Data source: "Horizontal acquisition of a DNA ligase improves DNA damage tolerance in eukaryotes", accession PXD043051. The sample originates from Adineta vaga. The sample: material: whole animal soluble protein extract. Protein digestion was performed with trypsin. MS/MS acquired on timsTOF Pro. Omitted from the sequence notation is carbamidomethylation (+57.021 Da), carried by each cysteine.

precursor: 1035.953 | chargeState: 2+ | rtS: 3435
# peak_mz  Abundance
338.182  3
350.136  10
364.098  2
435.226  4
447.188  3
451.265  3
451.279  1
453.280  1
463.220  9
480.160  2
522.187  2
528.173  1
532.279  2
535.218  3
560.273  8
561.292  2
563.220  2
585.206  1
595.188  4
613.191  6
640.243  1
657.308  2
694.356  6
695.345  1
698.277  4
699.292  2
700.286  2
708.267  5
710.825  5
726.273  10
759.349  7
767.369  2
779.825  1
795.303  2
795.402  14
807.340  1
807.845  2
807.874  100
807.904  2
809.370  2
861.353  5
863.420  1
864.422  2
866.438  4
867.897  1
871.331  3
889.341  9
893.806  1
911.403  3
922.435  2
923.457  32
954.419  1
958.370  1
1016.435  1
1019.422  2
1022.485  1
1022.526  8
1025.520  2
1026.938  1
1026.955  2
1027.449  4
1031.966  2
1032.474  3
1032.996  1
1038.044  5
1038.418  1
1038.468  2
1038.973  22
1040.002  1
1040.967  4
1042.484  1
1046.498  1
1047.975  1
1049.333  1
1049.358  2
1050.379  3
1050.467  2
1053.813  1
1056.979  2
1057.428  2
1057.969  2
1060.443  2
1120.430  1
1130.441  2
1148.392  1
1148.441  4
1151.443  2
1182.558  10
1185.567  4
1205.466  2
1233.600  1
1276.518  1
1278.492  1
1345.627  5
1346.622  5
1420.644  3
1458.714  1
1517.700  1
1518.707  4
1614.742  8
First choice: YSSCDLYCVGATNEIYR [high, 99%]
PTMs: only the fixed ones | Theoretical neutral mass: 2069.8823 Da | Intensity explained: 33% | Cleavages seen: 11 of 16 | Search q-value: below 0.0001 | Residues whose order the peaks leave open: S2-D5, N13-E14, Y16-R17
Matched peaks: 338.182 y2; 451.265 y3; 480.160 b4-H2O; 595.188 b5-H2O; 613.191 b5; 694.356 y5; 708.267 b6-H2O; 726.273 b6; 795.402 y6; 866.438 y7; 871.331 b7-H2O; 889.341 b7; 923.457 y8; 954.419 y16 2+; 1022.526 y9; 1026.938 precursor-H2O 2+; 1027.449 precursor-NH3 2+; 1049.358 b8; 1130.441 b9-H2O; 1148.441 b9; 1182.558 y10; 1205.466 b10; 1276.518 b11; 1345.627 y11; 1346.622 y11 iso1; 1458.714 y12